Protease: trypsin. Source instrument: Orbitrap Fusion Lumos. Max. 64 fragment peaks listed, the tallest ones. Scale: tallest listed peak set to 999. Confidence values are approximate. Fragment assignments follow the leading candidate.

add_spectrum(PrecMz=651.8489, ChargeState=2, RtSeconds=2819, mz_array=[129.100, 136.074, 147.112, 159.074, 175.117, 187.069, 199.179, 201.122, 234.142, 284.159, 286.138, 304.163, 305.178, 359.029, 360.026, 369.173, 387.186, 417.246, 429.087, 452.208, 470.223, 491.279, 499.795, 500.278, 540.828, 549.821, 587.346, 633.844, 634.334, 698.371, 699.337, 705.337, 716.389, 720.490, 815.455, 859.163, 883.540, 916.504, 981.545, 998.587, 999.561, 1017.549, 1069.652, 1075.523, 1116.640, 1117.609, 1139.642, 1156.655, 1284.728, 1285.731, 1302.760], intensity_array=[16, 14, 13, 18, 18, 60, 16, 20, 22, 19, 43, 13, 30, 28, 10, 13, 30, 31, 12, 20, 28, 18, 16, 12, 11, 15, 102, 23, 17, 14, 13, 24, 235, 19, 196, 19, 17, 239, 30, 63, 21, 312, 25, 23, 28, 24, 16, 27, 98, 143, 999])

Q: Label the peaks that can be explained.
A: 175.117 is y1; 304.163 is y2; 417.246 is y3; 587.346 is y5; 716.389 is y6; 815.455 is y7; 916.504 is y8; 1017.549 is y9; 187.069 is b2; 286.138 is b3; 387.186 is b4; 698.371 is y6-H2O; 500.278 is y9-H2O 2+; 369.173 is b4-H2O; 470.223 is b5-H2O; 159.074 is a2; 201.122 is int VT

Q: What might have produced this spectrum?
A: GEVTTVEGIIER
Confidence: 99%

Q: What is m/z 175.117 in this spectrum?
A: What appears at m/z 175.117 is y1, namely the last residue (R), charge 1+.

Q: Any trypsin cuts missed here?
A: No missed cleavages.

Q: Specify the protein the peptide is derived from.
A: Zinc finger protein ZPR1 (Zpr1, Q9W379), residues 133 to 144.

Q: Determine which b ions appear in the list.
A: b2, b3 and b4.